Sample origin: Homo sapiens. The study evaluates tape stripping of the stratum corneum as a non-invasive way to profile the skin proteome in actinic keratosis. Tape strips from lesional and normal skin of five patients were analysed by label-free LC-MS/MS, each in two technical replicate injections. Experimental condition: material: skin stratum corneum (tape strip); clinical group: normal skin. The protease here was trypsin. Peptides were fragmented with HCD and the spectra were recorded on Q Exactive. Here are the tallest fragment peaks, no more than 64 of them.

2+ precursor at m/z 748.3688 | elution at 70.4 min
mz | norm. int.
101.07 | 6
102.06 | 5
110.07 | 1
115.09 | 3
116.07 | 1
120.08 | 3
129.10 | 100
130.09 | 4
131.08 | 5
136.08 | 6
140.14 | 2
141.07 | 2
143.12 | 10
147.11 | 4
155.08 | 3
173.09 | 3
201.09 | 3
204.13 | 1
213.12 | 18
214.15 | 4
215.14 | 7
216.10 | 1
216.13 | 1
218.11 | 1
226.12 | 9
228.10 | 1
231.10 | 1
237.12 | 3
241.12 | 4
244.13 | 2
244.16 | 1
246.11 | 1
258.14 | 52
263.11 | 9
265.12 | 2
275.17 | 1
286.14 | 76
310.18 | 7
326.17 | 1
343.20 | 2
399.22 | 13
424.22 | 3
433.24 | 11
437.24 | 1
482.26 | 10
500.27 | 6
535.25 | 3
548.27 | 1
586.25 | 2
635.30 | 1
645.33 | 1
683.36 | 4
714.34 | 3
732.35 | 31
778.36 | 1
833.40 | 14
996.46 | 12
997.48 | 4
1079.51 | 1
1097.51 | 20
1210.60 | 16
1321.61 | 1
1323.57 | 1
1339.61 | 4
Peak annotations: 147.11 y1; 275.17 y2; 433.24 y4; 548.27 y5; 635.30 y6; 732.35 y7; 833.40 y8; 996.46 y9; 1097.51 y10; 1210.60 y11; 286.14 b2; 399.22 b3; 500.27 b4; 130.09 y1-NH3; 714.34 y7-H2O; 482.26 b4-H2O; 645.33 b5-H2O; 129.10 a1; 258.14 a2; 215.14 int(IT); 237.12 int(TY-CO); 265.12 int(TY); 586.25 int(PSDGTQ); 101.07 immonium Q; 102.06 immonium E; 136.08 immonium Y
Plausible peptides:
- [Carbamidomethyl]-VEITYTPSDGTQK (70%)
- VE[Carbamidomethyl]ITYTPSDGTQK (5%)
Precursor neutral mass: 1494.723 Da